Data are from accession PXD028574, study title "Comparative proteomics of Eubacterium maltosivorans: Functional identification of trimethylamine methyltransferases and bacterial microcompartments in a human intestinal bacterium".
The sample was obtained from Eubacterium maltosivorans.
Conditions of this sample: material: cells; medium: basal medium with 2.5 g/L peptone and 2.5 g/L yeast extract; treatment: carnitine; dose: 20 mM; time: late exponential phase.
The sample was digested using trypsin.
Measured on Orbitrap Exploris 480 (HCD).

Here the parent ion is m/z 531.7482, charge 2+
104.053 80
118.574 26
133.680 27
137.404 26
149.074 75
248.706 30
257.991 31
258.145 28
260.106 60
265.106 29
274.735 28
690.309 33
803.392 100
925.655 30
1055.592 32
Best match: MQIQNGDEK
Estimated confidence: 90%
Modifications: none; Calculated mass: 1061.4812 Da; Order not shown by the fragments: M1-Q2, Q4-K9
Peaks accounted for: y6 690.309, y7 803.392, b2 260.106, y2-H2O 258.145, immonium M 104.053